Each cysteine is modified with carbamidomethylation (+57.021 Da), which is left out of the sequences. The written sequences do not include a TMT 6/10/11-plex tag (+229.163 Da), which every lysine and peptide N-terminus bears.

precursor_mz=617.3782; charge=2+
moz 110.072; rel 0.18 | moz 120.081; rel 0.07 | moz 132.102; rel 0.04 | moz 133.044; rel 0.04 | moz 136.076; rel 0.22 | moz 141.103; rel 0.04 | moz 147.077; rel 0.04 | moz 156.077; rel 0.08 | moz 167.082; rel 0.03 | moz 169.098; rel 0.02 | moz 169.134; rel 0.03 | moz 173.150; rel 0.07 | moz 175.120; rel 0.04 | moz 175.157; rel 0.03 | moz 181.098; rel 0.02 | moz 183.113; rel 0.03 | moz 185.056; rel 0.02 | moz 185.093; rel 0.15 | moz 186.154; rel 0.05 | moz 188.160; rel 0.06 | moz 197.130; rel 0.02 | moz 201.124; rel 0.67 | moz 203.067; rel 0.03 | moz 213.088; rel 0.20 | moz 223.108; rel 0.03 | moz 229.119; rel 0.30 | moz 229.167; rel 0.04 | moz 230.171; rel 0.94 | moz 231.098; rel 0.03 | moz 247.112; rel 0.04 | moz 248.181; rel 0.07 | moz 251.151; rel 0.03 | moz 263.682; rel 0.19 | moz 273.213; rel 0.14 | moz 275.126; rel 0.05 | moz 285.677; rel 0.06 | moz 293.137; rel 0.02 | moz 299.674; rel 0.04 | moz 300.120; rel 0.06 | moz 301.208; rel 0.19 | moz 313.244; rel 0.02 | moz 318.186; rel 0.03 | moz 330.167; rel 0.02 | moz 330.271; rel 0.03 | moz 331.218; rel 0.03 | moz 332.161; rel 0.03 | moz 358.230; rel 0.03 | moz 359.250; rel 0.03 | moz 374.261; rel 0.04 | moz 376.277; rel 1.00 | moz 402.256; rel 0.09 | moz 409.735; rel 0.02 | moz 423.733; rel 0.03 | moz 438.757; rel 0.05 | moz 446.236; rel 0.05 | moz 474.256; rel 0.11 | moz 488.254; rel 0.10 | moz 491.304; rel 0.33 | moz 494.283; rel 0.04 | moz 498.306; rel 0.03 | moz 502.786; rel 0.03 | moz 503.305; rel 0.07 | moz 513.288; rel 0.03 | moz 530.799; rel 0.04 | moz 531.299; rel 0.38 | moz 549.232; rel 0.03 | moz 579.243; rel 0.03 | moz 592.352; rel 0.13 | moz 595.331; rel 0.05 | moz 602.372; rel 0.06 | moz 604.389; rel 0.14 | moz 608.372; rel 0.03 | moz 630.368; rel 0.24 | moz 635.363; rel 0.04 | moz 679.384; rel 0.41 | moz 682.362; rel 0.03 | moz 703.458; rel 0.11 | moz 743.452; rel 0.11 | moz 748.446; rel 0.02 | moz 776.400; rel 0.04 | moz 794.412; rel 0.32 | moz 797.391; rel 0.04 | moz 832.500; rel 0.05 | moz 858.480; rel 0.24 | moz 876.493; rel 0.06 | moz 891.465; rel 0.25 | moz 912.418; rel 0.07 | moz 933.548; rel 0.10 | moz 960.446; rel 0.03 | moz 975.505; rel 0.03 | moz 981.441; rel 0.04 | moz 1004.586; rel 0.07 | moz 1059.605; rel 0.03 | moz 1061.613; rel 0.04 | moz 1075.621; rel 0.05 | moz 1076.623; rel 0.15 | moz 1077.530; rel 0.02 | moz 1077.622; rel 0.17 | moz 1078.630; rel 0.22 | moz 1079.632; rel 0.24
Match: AETVLN[Deamidated]K
Confidence: likely, 75%
Other candidates: ATEVLN[Deamidated]K, unlikely, 20%
Marked peaks, taking the likeliest candidate: 376.277: y1; 230.171: tag ion; 531.299: b3; 491.304: y2; 858.480: b6; 630.368: b4; 301.208: b1; 273.213: a1; 604.389: y3; 743.452: b5; 703.458: y4; 933.548: y6; 402.256: a2; 503.305: a3; 602.372: a4; 608.372: p-H2O++; 513.288: b3-H2O; 359.250: y1-NH3; 330.167: ETV internal

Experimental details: The sample was sourced from Mus musculus. Sample details: strain: C57BL/6J; material: pancreatic islets.